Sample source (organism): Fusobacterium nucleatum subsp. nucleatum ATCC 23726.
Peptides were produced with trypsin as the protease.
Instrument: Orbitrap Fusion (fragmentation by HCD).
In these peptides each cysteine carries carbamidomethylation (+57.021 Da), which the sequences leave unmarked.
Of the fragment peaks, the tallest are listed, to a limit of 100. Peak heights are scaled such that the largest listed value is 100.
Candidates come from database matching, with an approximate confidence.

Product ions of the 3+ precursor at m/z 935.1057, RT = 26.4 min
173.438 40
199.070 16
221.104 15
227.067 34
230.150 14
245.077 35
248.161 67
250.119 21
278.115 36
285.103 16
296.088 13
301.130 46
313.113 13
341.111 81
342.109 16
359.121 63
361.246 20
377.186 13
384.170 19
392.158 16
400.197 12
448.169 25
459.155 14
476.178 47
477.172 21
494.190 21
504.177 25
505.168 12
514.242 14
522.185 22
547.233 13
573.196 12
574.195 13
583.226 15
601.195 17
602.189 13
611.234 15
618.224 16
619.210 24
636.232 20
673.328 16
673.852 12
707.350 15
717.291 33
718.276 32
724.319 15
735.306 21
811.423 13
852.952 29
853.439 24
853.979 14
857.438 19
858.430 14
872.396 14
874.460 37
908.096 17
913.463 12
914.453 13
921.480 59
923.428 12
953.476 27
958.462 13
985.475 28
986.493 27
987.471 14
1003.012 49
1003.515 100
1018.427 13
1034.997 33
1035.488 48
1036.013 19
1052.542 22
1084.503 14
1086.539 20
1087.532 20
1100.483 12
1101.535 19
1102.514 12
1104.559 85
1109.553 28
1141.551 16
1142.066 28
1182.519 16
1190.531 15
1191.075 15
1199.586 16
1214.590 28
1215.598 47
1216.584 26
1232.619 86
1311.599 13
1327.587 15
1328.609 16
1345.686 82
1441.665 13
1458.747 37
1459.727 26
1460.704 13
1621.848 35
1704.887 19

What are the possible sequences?
EDNYNVYHM[Oxidation]YIIQTENRNELTK
Posterior probability: 0.99

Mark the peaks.
248.16,y2
361.25,y3
874.46,y7
1003.52,y8
1104.56,y9
1232.62,y10
1345.69,y11
1621.85,y13
811.42,y13 2+
953.48,y15 2+
1035.00,y16 2+
1141.55,y18 2+
245.08,b2
359.12,b3
522.19,b4
636.23,b5
735.31,b6
1100.48,b17 2+
230.15,y2-H2O
857.44,y7-NH3
986.49,y8-NH3
1086.54,y9-H2O
1087.53,y9-NH3
1214.59,y10-H2O
1215.60,y10-NH3
1704.89,y14-CH4SO
921.48,y15-CH4SO 2+
1003.01,y16-CH4SO 2+
1328.61,y21-H2O 2+
227.07,b2-H2O
341.11,b3-H2O
504.18,b4-H2O
618.22,b5-H2O
619.21,b5-NH3
717.29,b6-H2O
718.28,b6-NH3
583.23,b9-NH3 2+
494.19,a4
250.12,internal NY-CO
278.12,internal NY
285.10,internal HM[Oxidation]
301.13,internal YH
392.16,internal NYN
400.20,internal VYH
514.24,internal NVYH
547.23,internal VYHM[Oxidation]

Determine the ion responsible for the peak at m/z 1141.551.
The m/z 1141.551 peak is y18 2+, meaning the last 18 residues (NVYHMYIIQTENRNELTK), charge 2+.

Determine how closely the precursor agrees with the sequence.
The m/z should be 935.1046 in theory, so the error is +1.2 ppm.

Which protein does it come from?
DegT/DnrJ/EryC1/StrS aminotransferase family protein (degT, D5RFH1), residues 313 to 334.